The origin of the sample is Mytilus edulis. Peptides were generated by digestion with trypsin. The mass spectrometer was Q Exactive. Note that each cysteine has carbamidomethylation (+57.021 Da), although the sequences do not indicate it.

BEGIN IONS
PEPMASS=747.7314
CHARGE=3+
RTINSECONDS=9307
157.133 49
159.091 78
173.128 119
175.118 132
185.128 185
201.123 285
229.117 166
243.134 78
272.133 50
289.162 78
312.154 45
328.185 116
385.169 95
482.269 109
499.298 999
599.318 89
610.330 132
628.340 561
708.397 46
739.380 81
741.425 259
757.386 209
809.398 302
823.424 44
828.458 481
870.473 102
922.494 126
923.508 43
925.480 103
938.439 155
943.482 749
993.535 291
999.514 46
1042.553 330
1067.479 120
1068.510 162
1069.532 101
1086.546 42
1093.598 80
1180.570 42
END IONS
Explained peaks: {"y1": 175.118, "y2": 289.162, "y4": 499.298, "y5": 628.340, "y6": 741.425, "y7": 828.458, "y8": 943.482, "y9": 1042.553, "b2": 185.128, "b5": 599.318, "b7": 757.386, "b8": 870.473, "b9": 999.514, "b10": 1086.546, "y2-NH3": 272.133, "y4-NH3": 482.269, "y5-H2O": 610.330, "y8-H2O": 925.480, "b7-H2O": 739.380, "a2": 157.133, "SL-CO internal": 173.128, "SL internal": 201.123, "LE internal": 243.134, "LVD internal": 328.185, "imm(W)": 159.091}
Best candidate: LAVWESALESLVDSIEPINR
Assignment confidence: 99%
Mods: none
Mass error: +1.6 ppm
Explained intensity: 75%
Bonds covered: 14 of 19
From protein: RMND1 (MEDL_59039, A0A8S3UWY1)
Precursor neutral mass: 2240.172 Da